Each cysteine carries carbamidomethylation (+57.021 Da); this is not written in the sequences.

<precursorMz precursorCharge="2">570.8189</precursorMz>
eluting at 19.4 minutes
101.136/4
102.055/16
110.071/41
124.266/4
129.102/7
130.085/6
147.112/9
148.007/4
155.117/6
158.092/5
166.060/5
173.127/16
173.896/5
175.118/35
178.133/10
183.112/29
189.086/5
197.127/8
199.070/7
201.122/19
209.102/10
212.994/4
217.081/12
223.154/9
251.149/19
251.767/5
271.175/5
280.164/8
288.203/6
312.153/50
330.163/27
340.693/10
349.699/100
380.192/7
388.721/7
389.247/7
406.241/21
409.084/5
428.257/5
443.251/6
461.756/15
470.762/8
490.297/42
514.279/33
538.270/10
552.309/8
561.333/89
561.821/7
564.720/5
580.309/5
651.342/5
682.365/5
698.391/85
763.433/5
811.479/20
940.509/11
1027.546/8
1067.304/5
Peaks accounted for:
349.699	y6++
561.333	y5+
698.391	y6+
312.153	b3-H2O+
490.297	y4+
110.071	imm. H
175.118	y1+
514.279	y9++
183.112	b2-H2O+
330.163	b3+
406.241	y7++
811.479	y7+
251.149	internal LH
201.122	b2+
102.055	imm. E
173.127	a2+
461.756	y8-H2O++
217.081	internal SE
940.509	y8+
209.102	internal HA
340.693	y6-H2O++
223.154	internal LH-CO
552.309	a5+
470.762	y8++
1027.546	y9+
389.247	y3+
380.192	internal ELH
199.070	internal SE-H2O
561.821	p-H2O++
288.203	y2+
443.251	b4+
271.175	y2-NH3+
189.086	internal SE-CO
158.092	y1-NH3+
580.309	b5+
651.342	b6+
Best candidate: LSELHATTLR
Match probability: 99%
Mods: none | Matched intensity: 86% | Bonds covered: 9 of 9 | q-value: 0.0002 | Protein: Hemoglobin subunit alpha-4 (HBA4, C0H789) | Measured neutral mass: 1139.623 Da | Stretches of unproven order: none

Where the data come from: The origin of the sample is Salmo salar. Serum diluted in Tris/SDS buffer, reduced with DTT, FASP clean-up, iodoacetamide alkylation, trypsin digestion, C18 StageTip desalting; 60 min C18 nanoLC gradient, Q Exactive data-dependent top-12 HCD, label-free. Sample conditions: material: blood serum. The protease used was trypsin. Spectra from Q Exactive, fragmentation method HCD.